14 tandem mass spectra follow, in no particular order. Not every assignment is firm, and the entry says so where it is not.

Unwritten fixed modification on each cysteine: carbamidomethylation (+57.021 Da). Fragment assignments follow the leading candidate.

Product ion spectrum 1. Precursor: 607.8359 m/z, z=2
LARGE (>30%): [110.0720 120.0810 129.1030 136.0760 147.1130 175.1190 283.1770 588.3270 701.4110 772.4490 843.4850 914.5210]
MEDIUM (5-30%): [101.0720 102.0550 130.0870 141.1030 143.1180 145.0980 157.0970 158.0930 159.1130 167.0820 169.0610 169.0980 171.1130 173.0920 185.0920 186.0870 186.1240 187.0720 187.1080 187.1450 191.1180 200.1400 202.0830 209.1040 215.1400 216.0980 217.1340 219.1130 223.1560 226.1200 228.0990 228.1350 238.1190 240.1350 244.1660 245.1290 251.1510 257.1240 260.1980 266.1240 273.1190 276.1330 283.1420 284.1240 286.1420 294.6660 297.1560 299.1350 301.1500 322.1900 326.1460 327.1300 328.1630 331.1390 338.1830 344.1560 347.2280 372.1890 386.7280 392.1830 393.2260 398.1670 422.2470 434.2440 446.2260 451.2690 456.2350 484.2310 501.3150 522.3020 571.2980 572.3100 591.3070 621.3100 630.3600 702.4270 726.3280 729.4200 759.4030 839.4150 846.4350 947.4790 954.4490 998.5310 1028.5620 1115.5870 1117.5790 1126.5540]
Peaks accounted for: 175.1190 y1 +R, 338.1830 y2 +Y, 451.2690 y3 +L, 588.3270 y4 +H, 701.4110 y5 +I, 772.4490 y6 +A, 386.7280 y6(2+), 843.4850 y7 +A, 422.2470 y7(2+), 914.5210 y8 +A, 1028.5620 y9 +N, 187.1080 b2 +VS, 301.1500 b3 +N, 372.1890 b4 +A, 158.0930 y1-NH3, 434.2440 y3-NH3, 571.2980 y4-NH3, 169.0980 b2-H2O, 283.1420 b3-H2O, 284.1240 b3-NH3, 159.1130 a2, 257.1240 internal NAA, 273.1190 internal SNA, 322.1900 internal AIH, 328.1630 internal NAAA, 344.1560 internal SNAA, 393.2260 internal AAIH, 110.0720 imm H, 136.0760 imm Y
Hits:
  VSNAAAIHLYR | confident
Mass error: +0.4 ppm | Bond coverage: 9 of 10 | Order not fixed by the main ion series: V1-S2

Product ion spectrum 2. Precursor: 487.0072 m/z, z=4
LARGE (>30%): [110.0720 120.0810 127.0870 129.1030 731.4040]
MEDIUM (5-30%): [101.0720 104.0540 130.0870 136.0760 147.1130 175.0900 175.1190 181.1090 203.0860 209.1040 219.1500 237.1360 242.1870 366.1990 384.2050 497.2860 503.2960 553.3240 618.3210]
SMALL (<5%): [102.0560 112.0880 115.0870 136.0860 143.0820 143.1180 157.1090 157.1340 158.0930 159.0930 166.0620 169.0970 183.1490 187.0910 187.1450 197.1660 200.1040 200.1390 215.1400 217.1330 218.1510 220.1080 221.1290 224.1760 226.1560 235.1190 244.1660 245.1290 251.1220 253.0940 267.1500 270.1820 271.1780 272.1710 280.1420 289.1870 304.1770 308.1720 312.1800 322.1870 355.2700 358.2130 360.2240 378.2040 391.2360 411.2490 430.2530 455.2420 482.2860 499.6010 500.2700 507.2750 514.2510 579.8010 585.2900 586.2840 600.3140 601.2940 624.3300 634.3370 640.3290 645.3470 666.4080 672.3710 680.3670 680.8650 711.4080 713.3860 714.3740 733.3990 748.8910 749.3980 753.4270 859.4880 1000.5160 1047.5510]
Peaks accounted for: 147.1130 y1 +K, 218.1510 y2 +A, 289.1870 y3 +A, 360.2240 y4 +A, 497.2860 y5 +H, 634.3370 y6 +H, 731.4040 y7 +P, 366.1990 y7(2+), 859.4880 y8 +K, 430.2530 y8(2+), 1047.5510 y10 +GM, 680.3670 y13(2+) +ALQ, 748.8910 y14(2+) +H, 499.6010 y14(3+), 203.0860 b2 +AM, 586.2840 b5 +FVH, 600.3140 b17(3+), 129.1030 y1-H2O, 130.0870 y1-NH3, 200.1390 y2-H2O, 271.1780 y3-H2O, 714.3740 y7-NH3, 579.8010 y11-NH3(2+), 175.0900 a2, 280.1420 internal HAA, 308.1720 internal VHA, 322.1870 internal HAL, 384.2050 internal FVH, 455.2420 internal FVHA, 500.2700 internal KPHH, 514.2510 internal PHHAA, 585.2900 internal PHHAAA, 101.0720 imm Q, 104.0540 imm M, 110.0720 imm H, 120.0810 imm F, 680.8650 y13(2+)+i, 749.3980 y14(2+)+i
Hits:
  AMFVHALQGMKPHHAAAK | confident
Mass error: +1.1 ppm | Bond coverage: 12 of 17 | Order not fixed by the main ion series: A1-M2, F3-V4, A6-Q8, G9-M10

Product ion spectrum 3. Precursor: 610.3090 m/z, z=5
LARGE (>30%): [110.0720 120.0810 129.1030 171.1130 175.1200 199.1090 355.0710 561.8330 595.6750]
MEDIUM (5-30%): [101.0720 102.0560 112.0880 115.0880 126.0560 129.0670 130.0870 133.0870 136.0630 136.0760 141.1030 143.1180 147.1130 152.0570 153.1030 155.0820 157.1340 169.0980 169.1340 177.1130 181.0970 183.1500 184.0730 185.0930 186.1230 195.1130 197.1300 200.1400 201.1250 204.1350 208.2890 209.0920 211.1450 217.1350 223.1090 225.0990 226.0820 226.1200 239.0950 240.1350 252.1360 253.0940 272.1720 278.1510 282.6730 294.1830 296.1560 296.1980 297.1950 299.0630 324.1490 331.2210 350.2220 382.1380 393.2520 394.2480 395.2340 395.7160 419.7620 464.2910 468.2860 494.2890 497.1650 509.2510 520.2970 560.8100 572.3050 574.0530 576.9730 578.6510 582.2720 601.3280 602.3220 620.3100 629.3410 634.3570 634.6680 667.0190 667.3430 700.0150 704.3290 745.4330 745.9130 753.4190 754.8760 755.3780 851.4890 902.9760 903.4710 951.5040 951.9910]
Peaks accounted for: 147.1130 y1 +K, 204.1350 y2 +G, 199.1090 b2 +TP, 296.1560 b3 +P, 395.2340 b4 +V, 494.2890 b5 +V, 753.4190 b8 +AST, 951.5040 b10 +PT, 129.1030 y1-H2O, 130.0870 y1-NH3, 186.1230 y2-H2O, 620.3100 y12-H3PO4(2+), 754.8760 y15-H3PO4(2+), 902.9760 y18-H3PO4(2+), 181.0970 b2-H2O, 278.1510 b3-H2O, 634.3570 b7-H2O, 171.1130 a2, 102.0560 imm E, 110.0720 imm H, 112.0880 imm R-NH3, 755.3780 y15-H3PO4(2+)+i, 903.4710 y18-H3PO4(2+)+i
Hits:
  TPPVVASTPTPPPAKPTAPS(ph)HGRTESTTGK | possible
  TPPVVASTPTPPPAKPTAPSHGRTES(ph)TTGK | unlikely
  TPPVVASTPTPPPAKPTAPSHGRTEST(ph)TGK | unlikely
  TPPVVASTPTPPPAKPTAPSHGRT(ph)ESTTGK | unlikely
The fragments leave the site open.

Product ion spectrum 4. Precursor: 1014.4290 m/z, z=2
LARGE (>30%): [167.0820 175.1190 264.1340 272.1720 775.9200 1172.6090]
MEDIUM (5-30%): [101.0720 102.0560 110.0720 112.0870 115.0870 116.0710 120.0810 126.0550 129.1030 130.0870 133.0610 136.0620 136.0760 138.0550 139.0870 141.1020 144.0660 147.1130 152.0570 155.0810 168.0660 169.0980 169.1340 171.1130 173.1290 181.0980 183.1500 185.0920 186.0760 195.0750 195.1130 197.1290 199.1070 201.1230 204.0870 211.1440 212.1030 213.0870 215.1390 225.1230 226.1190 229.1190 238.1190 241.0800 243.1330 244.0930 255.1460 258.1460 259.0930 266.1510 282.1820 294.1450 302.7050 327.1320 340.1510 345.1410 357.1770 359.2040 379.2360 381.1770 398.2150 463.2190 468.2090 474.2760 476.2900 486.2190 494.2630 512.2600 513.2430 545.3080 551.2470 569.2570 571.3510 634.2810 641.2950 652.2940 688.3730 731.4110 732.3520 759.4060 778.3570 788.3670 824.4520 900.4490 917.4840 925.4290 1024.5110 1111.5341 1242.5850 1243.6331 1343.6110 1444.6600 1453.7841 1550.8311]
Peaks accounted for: 175.1190 y1 +R, 272.1720 y2 +P, 243.1330 b2 +EL, 486.2190 b4 +DQ, 255.1460 y2-NH3, 398.2150 y4-H3PO4, 512.2600 y5-H3PO4, 641.2950 y6-H3PO4, 788.3670 y7-H3PO4, 925.4290 y8-H3PO4, 463.2190 y8-H3PO4(2+), 1024.5110 y9-H3PO4, 1111.5341 y10-H3PO4, 1242.5850 y11-H3PO4, 1343.6110 y12-H3PO4, 1444.6600 y13-H3PO4, 225.1230 b2-H2O, 340.1510 b3-H2O, 468.2090 b4-H2O, 569.2570 b5-H2O, 102.0560 a1, 215.1390 a2, 327.1320 internal DQT-H2O, 345.1410 internal DQT, 357.1770 internal LDQ, 513.2430 internal VHFE, 101.0720 imm Q, 110.0720 imm H, 112.0870 imm R-NH3, 120.0810 imm F
Hits:
  ELDQTTMSVHFENGS(ph)PR | confident
Mass error: -1.0 ppm | Bond coverage: 4 of 16 | Order not fixed by the main ion series: E1-L2, D3-Q4, T5-S15

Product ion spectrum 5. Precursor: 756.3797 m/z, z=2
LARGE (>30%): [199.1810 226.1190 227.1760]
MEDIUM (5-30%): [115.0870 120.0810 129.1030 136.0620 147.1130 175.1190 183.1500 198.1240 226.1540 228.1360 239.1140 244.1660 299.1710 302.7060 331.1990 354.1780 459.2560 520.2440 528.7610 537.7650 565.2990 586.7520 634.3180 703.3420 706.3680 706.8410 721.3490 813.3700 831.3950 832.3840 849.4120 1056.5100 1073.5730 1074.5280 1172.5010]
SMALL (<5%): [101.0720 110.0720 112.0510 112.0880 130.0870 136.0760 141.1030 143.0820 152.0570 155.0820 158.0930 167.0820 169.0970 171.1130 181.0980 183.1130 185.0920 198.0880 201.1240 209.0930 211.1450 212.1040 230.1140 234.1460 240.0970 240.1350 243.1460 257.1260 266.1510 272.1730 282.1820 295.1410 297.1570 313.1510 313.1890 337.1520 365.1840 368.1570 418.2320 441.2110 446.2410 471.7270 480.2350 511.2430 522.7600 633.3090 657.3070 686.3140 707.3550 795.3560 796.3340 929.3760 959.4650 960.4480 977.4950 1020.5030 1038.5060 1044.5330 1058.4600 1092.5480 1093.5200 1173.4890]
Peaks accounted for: 147.1130 y1 +K, 244.1660 y2 +P, 331.1990 y3 +S, 418.2320 y4 +S, 565.2990 y5 +F, 1172.5010 y10, 586.7520 y10(2+), 227.1760 b2 +LI, 129.1030 y1-H2O, 130.0870 y1-NH3, 226.1540 y2-H2O, 313.1890 y3-H2O, 634.3180 y6-H3PO4, 721.3490 y7-H3PO4, 849.4120 y8-H3PO4, 929.3760 y8-H2O, 1074.5280 y10-H3PO4, 537.7650 y10-H3PO4(2+), 199.1810 a2, 167.0820 internal SP-H2O, 183.1500 internal IP-CO, 185.0920 internal SP, 198.1240 internal PQ-CO, 211.1450 internal IP, 226.1190 internal PQ, 257.1260 internal QQ, 354.1780 internal PQQ, 441.2110 internal PQQS, 101.0720 imm Q, 120.0810 imm F
Hits:
  LIIPQQSS(ph)FSSPK | probable
  LIIPQQS(ph)SFSSPK | unlikely
The fragments leave the site open.
Mass error: +1.0 ppm | Bond coverage: 7 of 12 | Order not fixed by the main ion series: P4-S8

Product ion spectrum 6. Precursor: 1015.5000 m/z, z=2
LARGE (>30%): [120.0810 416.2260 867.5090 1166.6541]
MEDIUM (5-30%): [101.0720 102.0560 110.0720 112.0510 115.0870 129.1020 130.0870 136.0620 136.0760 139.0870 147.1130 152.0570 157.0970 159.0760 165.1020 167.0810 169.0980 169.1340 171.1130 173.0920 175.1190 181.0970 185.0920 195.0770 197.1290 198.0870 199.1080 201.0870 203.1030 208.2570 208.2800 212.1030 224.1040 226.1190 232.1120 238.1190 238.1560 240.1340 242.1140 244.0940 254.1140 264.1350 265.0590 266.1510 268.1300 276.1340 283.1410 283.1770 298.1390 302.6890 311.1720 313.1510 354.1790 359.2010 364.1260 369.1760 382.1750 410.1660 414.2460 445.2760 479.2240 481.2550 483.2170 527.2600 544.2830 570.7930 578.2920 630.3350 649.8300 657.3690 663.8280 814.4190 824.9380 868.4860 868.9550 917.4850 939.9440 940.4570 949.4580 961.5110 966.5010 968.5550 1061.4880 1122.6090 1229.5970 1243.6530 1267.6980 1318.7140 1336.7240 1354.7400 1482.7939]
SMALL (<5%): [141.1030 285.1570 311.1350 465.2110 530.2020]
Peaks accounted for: 175.1190 y1 +R, 359.2010 y3 +PS, 416.2260 y4 +G, 544.2830 y5 +Q, 657.3690 y6 +L, 867.5090 y8 +PL, 968.5550 y9 +T, 1166.6541 y11 +PT, 1267.6980 y12 +T, 1354.7400 y13 +S, 1482.7939 y15 +GA, 197.1290 b2 +VP, 364.1260 b3 +S(ph), 527.2600 y5-NH3, 1336.7240 y13-H2O, 824.9380 y17-H2O(2+), 266.1510 b3-H3PO4, 530.2020 b5-H2O, 578.2920 b7-H3PO4, 169.1340 a2, 224.1040 internal PSG-H2O, 242.1140 internal PSG, 283.1410 internal QGP, 313.1510 internal PSGA, 101.0720 imm Q
Hits:
  VPS(ph)PSGASTPTTPLLQGPSR | probable
  VPSPS(ph)GASTPTTPLLQGPSR | unlikely
The fragments leave the site open.
Mass error: -1.3 ppm | Bond coverage: 13 of 19 | Order not fixed by the main ion series: V1-P2, P4-S5, G6-A7, P10-T11, P13-L14, P18-S19

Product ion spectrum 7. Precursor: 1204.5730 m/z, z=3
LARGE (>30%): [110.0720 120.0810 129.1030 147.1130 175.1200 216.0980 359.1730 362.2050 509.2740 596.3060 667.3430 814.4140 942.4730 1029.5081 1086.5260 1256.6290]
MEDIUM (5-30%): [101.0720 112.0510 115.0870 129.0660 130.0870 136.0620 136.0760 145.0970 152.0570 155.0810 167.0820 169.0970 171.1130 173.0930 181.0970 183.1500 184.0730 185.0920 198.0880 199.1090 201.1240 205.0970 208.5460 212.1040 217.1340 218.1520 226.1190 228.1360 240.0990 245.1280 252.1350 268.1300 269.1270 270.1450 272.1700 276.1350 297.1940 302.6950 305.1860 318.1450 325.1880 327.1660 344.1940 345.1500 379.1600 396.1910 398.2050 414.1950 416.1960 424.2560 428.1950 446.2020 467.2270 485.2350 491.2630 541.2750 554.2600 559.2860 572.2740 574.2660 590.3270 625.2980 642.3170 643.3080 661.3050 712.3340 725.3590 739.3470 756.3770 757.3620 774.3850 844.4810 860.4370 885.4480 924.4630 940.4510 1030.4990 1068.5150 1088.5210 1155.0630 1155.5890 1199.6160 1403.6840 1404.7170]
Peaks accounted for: 147.1130 y1 +K, 218.1520 y2 +A, 305.1860 y3 +S, 362.2050 y4 +G, 509.2740 y5 +F, 596.3060 y6 +S, 667.3430 y7 +A, 814.4140 y8 +F, 885.4480 y9 +A, 942.4730 y10 +G, 1029.5081 y11 +S, 1086.5260 y12 +G, 1199.6160 y13 +L, 1256.6290 y14 +G, 1403.6840 y15 +F, 860.4370 y19(2+), 924.4630 y21(2+) +AG, 216.0980 b2 +TN, 574.2660 b5 +PFN, 661.3050 b6 +S, 774.3850 b7 +I, 129.1030 y1-H2O, 130.0870 y1-NH3, 201.1240 y2-NH3, 344.1940 y4-H2O, 173.0930 y4-NH3(2+), 491.2630 y5-H2O, 1068.5150 y12-H2O, 198.0880 b2-H2O, 756.3770 b7-H2O, 757.3620 b7-NH3, 101.0720 internal AG-CO, 129.0660 internal AG, 155.0810 internal PG, 167.0820 internal SP-H2O, 171.1130 internal GL, 181.0970 internal PT-H2O, 185.0920 internal SP, 199.1090 internal PT, 205.0970 internal FG, 212.1040 internal NP, 217.1340 internal PF-CO, 228.1360 internal GGL, 245.1280 internal PF, 252.1350 internal PTA-H2O, 270.1450 internal PTA, 276.1350 internal AFG, 325.1880 internal PGGL, 327.1660 internal PTAG, 359.1730 internal NPF, 379.1600 internal SFGS, 398.2050 internal PTAGA, 424.2560 internal PGGLV, 485.2350 internal PTAGAS, 120.0810 imm F
Hits:
  TNPFNSITT(ph)PGGLVSPTAGASSAFGLGSGAFASFGSAK | possible
  TNPFNSITTPGGLVS(ph)PTAGASSAFGLGSGAFASFGSAK | unlikely
  TNPFNSIT(ph)TPGGLVSPTAGASSAFGLGSGAFASFGSAK | unlikely
The fragments leave the site open.

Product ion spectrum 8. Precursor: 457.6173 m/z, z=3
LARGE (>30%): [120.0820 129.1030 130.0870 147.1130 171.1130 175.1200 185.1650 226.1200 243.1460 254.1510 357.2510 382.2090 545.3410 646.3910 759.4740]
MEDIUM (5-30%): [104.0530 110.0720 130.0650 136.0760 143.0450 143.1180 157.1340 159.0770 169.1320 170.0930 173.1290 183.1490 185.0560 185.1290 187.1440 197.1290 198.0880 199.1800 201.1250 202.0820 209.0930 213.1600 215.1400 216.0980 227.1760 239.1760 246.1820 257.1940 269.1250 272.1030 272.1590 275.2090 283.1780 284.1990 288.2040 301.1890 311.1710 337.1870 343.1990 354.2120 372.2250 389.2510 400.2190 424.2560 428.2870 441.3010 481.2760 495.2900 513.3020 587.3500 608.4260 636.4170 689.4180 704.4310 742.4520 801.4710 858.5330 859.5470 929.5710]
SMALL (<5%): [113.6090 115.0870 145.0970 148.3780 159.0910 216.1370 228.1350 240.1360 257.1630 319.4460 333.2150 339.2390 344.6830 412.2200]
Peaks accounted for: 147.1130 y1 +K, 275.2090 y2 +K, 389.2510 y3 +N, 545.3410 y5 +GV, 646.3910 y6 +T, 759.4740 y7 +L, 858.5330 y8 +V, 929.5710 y9 +A, 171.1130 b2 +LG, 228.1350 b3 +G, 513.3020 b6 +TLA, 129.1030 y1-H2O, 130.0870 y1-NH3, 372.2250 y3-NH3, 742.4520 y7-NH3, 311.1710 b4-H2O, 424.2560 b5-H2O, 495.2900 b6-H2O, 143.1180 a2, 198.0880 internal GGT-H2O, 216.0980 internal GGT, 254.1510 internal GTL-H2O, 272.1590 internal GTL, 284.1990 internal LAV, 343.1990 internal GTLA
Hits:
  LGGTLAVLTGVNKK | confident
Mass error: +0.6 ppm | Bond coverage: 10 of 13 | Order not fixed by the main ion series: L1-G2, T4-L5, G10-V11

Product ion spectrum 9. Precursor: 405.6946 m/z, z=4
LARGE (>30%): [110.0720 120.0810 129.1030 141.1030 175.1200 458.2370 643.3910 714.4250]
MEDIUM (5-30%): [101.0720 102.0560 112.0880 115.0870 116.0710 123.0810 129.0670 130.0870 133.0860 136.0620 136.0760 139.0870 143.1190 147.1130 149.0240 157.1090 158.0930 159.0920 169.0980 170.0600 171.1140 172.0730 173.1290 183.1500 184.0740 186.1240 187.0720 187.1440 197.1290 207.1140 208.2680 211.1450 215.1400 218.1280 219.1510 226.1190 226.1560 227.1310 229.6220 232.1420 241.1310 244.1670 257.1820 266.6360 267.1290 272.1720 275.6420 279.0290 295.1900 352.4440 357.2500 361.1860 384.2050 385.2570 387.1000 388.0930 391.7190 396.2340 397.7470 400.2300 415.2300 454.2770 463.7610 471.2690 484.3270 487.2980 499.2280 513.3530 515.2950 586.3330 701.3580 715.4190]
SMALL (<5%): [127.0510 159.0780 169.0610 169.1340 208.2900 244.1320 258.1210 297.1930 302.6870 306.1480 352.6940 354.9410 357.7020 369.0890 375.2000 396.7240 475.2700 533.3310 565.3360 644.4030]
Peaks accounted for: 175.1200 y1 +R, 232.1420 y2 +G, 361.1860 y3 +E, 458.2370 y4 +P, 229.6220 y4(2+), 586.3330 y5 +K, 701.3580 y6 +D, 415.2300 y7(2+) +K, 463.7610 y8(2+) +P, 157.1090 y1-H2O, 158.0930 y1-NH3, 499.2280 b5-H3PO4, 102.0560 imm E, 112.0880 imm R-NH3
Hits:
  DGTRS(ph)PPKDKPEGR | probable
  DGT(ph)RSPPKDKPEGR | unlikely
The fragments leave the site open.
Mass error: +1.8 ppm | Bond coverage: 8 of 13 | Order not fixed by the main ion series: D1-P6

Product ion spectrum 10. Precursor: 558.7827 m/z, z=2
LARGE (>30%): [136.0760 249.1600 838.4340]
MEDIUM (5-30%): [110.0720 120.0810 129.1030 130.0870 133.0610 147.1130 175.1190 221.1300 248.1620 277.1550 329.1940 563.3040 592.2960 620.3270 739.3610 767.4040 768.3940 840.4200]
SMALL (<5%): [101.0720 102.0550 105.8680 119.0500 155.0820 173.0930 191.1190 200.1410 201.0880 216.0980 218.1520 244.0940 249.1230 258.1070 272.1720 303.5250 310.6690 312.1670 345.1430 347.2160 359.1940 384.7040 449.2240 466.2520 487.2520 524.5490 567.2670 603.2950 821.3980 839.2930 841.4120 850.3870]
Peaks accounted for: 147.1130 y1 +K, 248.1620 y2 +T, 592.2960 y5 +SQE, 739.3610 y6 +F, 840.4200 y7 +T, 277.1550 b2 +LY, 129.1030 y1-H2O, 130.0870 y1-NH3, 359.1940 y3-H2O, 487.2520 y4-H2O, 249.1600 a2, 216.0980 internal SQ, 221.1300 internal TF-CO, 249.1230 internal TF, 258.1070 internal QE, 345.1430 internal SQE, 101.0720 imm Q, 102.0550 imm E, 120.0810 imm F, 136.0760 imm Y
Hits:
  LYTFSQETK | confident
Mass error: +0.9 ppm | Bond coverage: 5 of 8 | Order not fixed by the main ion series: L1-Y2, S5-E7

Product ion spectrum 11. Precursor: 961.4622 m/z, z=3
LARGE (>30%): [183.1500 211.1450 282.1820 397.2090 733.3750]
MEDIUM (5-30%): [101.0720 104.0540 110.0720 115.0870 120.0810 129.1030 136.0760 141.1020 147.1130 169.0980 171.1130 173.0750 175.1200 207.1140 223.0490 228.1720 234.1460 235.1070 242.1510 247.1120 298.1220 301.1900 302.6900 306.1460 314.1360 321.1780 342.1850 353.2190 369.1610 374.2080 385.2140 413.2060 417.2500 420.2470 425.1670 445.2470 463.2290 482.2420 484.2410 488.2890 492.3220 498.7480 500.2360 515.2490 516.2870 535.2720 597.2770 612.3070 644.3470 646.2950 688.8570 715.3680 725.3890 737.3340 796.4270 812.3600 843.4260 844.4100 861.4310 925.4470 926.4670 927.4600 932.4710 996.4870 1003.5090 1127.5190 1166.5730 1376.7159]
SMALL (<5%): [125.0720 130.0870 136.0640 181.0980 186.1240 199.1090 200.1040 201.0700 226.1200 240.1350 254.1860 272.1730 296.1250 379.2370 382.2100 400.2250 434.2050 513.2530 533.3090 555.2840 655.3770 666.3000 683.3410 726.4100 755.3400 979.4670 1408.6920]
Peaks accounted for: 147.1130 y1 +K, 234.1460 y2 +S, 321.1780 y3 +S, 420.2470 y4 +V, 535.2720 y5 +D, 733.3750 y7 +PT, 861.4310 y8 +Q, 932.4710 y9 +A, 1003.5090 y10 +A, 1166.5730 y11 +Y, 1376.7159 y13 +PL, 688.8570 y13(2+), 129.1030 y1-H2O, 130.0870 y1-NH3, 715.3680 y7-H2O, 843.4260 y8-H2O, 844.4100 y8-NH3, 201.0700 b2-H3PO4, 298.1220 b3-H3PO4, 369.1610 b4-H3PO4, 482.2420 b5-H3PO4, 597.2770 b6-H3PO4, 755.3400 b8-H3PO4, 812.3600 b9-H3PO4, 925.4470 b10-H3PO4, 996.4870 b11-H3PO4, 1127.5190 b12-H3PO4, 1408.6920 b15-H3PO4, 242.1510 internal AGL, 282.1820 internal PAL, 296.1250 internal PTD-H2O, 306.1460 internal YAA, 314.1360 internal PTD, 342.1850 internal MPL, 374.2080 internal PLY, 379.2370 internal PLAP, 397.2090 internal PALD, 413.2060 internal PTDV, 434.2050 internal YAAQ, 445.2470 internal APLY, 484.2410 internal PALDS, 492.3220 internal PLAPL, 500.2360 internal PTDVS, 516.2870 internal PLYAA, 644.3470 internal PLYAAQ, 101.0720 imm Q, 104.0540 imm M, 136.0760 imm Y
Hits:
  S(ph)MPALDSAGLAMPLAPLYAAQPTDVSSK | probable
Mass error: +0.2 ppm | Bond coverage: 11 of 27 | Order not fixed by the main ion series: S1-A15, P16-L17, P22-T23

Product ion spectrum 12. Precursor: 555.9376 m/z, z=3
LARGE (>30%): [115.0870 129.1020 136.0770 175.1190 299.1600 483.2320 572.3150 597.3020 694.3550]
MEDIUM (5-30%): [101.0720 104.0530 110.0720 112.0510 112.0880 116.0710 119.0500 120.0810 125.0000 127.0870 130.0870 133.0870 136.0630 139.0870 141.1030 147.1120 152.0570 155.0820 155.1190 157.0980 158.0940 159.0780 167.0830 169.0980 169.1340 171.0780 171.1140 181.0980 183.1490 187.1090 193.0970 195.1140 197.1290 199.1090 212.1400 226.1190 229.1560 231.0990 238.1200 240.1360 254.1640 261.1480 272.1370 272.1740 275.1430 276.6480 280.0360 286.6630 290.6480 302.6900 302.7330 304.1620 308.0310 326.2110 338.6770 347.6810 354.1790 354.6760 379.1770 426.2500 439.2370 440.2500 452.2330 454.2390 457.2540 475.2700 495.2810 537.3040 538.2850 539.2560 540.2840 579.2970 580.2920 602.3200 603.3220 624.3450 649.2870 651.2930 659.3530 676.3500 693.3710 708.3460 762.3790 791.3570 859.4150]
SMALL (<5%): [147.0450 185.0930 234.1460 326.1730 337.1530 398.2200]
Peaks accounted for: 175.1190 y1 +R, 475.2700 y4 +VSN, 572.3150 y5 +P, 286.6630 y5(2+), 659.3530 y6 +S, 272.1370 b2 +RD, 651.2930 b5 +S(ph)IV, 158.0940 y1-NH3, 457.2540 y4-H2O, 454.2390 b4-H3PO4, 624.3450 b6-H3PO4, 791.3570 b7-H2O, 112.0880 imm R-NH3
Hits:
  RDS(ph)IVASPTSPVSNR | probable
Mass error: +1.6 ppm | Bond coverage: 6 of 14 | Order not fixed by the main ion series: R1-D2, S3-V5, A6-T9, V12-N14

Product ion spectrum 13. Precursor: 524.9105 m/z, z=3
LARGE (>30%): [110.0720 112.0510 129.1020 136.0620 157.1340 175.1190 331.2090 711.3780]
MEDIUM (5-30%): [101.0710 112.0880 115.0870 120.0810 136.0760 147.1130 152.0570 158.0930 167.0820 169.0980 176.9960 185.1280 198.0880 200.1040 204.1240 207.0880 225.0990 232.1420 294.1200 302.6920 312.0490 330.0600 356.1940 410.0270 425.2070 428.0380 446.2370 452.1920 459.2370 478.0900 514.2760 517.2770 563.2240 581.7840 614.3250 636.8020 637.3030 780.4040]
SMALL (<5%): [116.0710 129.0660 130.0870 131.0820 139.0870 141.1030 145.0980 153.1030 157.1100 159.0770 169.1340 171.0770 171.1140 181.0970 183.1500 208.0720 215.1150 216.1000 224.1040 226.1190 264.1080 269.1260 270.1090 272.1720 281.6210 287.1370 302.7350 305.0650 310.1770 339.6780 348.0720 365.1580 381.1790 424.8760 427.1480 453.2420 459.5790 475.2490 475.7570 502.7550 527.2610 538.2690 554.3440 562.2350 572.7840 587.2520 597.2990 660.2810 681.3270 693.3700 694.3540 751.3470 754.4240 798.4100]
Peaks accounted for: 175.1190 y1 +R, 232.1420 y2 +G, 331.2090 y3 +V, 446.2370 y4 +D, 517.2770 y5 +A, 614.3250 y6 +P, 711.3780 y7 +P, 356.1940 y7(2+), 587.2520 y11(2+), 185.1280 b2 +LA, 157.1100 y1-H2O, 158.0930 y1-NH3, 215.1150 y2-NH3, 597.2990 y6-NH3, 693.3700 y7-H2O, 694.3540 y7-NH3, 780.4040 y8-H3PO4, 459.2370 y9-H3PO4(2+), 502.7550 y10-H3PO4(2+), 538.2690 y11-H3PO4(2+), 581.7840 y12-H3PO4(2+), 681.3270 y14-H3PO4(2+), 453.2420 b5-H2O, 157.1340 a2, 269.1260 internal AQS-H2O, 287.1370 internal AQS, 381.1790 internal PPAD, 101.0710 imm Q, 110.0720 imm H, 112.0880 imm R-NH3
Hits:
  LAQSASHS(ph)PPADVGR | probable
  LAQSAS(ph)HSPPADVGR | unlikely
The fragments leave the site open.
Mass error: +0.2 ppm | Bond coverage: 9 of 14 | Order not fixed by the main ion series: L1-A2, Q3-S4, A5-S8

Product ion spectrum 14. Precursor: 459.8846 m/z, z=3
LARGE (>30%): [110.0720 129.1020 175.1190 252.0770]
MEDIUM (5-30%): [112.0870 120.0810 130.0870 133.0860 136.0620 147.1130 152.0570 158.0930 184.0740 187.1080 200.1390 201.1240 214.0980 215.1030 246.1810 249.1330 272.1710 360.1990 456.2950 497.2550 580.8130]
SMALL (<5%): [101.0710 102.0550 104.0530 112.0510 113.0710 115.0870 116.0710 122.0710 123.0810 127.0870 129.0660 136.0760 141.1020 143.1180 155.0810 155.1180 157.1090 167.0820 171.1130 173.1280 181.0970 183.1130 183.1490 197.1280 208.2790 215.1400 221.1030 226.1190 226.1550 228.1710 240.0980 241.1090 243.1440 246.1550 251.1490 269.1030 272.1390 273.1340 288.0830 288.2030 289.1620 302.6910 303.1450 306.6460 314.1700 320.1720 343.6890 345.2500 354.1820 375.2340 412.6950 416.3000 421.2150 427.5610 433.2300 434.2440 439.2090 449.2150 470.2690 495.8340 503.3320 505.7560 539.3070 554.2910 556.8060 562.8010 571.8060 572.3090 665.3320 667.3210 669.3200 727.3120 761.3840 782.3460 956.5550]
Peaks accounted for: 175.1190 y1 +R, 246.1550 y2 +A, 456.2950 y4 +PI, 554.2910 b4, 157.1090 y1-H2O, 158.0930 y1-NH3, 303.1450 y5-H2O(2+), 571.8060 y10-H3PO4(2+), 412.6950 b7-H3PO4(2+), 273.1340 a2, 110.0720 imm H, 112.0870 imm R-NH3, 136.0760 imm Y, 572.3090 y10-H3PO4(2+)+i
Hits:
  HYRPNSS(ph)PIAR | possible
  HYRPNS(ph)SPIAR | unlikely
  HY(ph)RPNSSPIAR | unlikely
The fragments leave the site open.

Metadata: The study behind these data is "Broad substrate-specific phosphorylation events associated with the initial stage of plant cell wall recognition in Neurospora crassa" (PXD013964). Source species: Neurospora crassa. Proteolytic enzyme: trypsin. Acquired on Q Exactive.